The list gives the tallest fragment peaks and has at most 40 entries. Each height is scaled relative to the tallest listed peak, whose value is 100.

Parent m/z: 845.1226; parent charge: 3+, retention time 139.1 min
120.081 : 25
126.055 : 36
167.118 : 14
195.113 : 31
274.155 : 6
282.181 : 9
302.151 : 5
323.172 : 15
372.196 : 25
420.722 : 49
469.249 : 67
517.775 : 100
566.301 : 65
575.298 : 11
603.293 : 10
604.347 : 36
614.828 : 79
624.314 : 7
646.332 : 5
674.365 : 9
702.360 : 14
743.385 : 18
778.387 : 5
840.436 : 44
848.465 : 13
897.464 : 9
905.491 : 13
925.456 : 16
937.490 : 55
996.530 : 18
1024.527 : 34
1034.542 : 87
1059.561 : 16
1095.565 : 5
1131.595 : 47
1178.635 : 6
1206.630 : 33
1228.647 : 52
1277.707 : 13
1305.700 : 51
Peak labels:
imm. F: 120.081
int PP-CO: 167.118
int PP: 195.113
b3: 282.181
int PFG: 302.151
int PPQ: 323.172
y7²⁺: 372.196
y8²⁺: 420.722
y9²⁺: 469.249
y10²⁺: 517.775
y11²⁺: 566.301
int PFGPGF: 603.293
b6: 604.347
y12²⁺: 614.828
int PPQPFG: 624.314
y6: 646.332
y7: 743.385
y8: 840.436
b8: 848.465
b9: 905.491
y9: 937.490
y10: 1034.542
b11: 1059.561
y11: 1131.595
a12: 1178.635
b12: 1206.630
y12: 1228.647
a13: 1277.707
b13: 1305.700
Rank 1: PLAPPQPFGPGFVPPPPPPPYGPGR, probability 99%
PTMs: none
Chemical formula: C125H177N29O28
Mass error: +5.6 ppm
Bond coverage: 13 of 24
From protein: Submaxillary gland androgen-regulated protein 3B (SMR3B, P02814)
Precursor neutral mass: 2532.346 Da
Order not fixed by the main ion series: P1-A3, P4-Q6, P7-F8, P10-G11, P20-R25

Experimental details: The origin of the sample is Homo sapiens. Sample details: material: stimulated saliva; extract: LysC and trypsin digest; method: nano-LC C18 reversed phase, Q Exactive HF, top12 DDA HCD. Tandem mass spectra were obtained by HCD.